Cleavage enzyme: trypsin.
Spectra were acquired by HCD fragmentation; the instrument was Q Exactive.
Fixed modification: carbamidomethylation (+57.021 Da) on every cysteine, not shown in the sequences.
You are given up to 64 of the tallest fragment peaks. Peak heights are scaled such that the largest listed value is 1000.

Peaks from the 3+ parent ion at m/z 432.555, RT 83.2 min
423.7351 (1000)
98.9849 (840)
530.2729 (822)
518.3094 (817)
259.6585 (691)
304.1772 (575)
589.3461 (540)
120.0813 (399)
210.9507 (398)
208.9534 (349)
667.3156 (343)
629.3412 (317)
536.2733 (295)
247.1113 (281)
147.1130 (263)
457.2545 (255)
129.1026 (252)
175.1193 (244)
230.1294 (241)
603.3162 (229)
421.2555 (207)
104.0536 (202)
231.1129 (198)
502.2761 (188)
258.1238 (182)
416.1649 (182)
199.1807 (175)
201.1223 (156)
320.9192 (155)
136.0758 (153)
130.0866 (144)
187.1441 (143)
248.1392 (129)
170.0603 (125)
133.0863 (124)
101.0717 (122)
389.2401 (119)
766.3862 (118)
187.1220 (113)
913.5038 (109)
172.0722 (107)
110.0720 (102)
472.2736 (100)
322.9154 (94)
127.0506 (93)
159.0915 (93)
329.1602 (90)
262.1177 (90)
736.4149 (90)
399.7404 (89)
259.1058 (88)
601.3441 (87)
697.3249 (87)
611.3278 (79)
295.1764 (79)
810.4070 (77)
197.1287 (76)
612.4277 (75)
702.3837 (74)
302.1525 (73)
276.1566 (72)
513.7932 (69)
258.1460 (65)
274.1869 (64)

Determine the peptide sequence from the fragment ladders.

The uncharged mass of the precursor at m/z 432.555 (3+) is 1294.643 Da.

y-ion ladder, read starting at the C-terminus, from H2O plus a proton (19.018):
y1 147.1130: +128.0952 = K
y2 276.1566: +129.0436 = E
y3 389.2401: +113.0835 = L/I
y4 536.2733: +147.0332 = M(+15.99)
y5 667.3156: +131.0423 = M
y6 766.3862: +99.0706 = V
Remainder from the last y ion to MH+: 529.26 = an unassigned stretch

From the N-terminus, the b series, with one proton (1.007) as its origin:
b2 304.1772: +303.1699 = a gap, perhaps F + R
b4 530.2729: +226.0957 = a gap, perhaps E + P
b5 629.3412: +99.0683 = V

Combined: <303.1699><226.0957>VMM(+15.99)LEK. These steps give only the mass of each gap. Read L as L or I.

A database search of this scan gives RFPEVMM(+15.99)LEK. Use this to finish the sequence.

303.1699 Da is RF, whose residues add up to 303.170.
226.0957 Da is PE, whose residues add up to 226.095.
Total: 1294.641 Da calculated, 1294.643 Da from the precursor.

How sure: probable
Fragment annotation: 104.0536 (M immonium); 120.0813 (F immonium); 129.1026 (y1-H2O+); 130.0866 (y1-NH3+); 147.1130 (y1+); 258.1460 (y2-H2O+); 276.1566 (y2+); 304.1772 (b2+); 389.2401 (y3+); 472.2736 (y4-CH4SO+); 502.2761 (a4+); 530.2729 (b4+); 536.2733 (y4+); 601.3441 (a5+); 603.3162 (y5-CH4SO+); 611.3278 (b5-H2O+); 629.3412 (b5+); 667.3156 (y5+); 702.3837 (y6-CH4SO+); 766.3862 (y6+)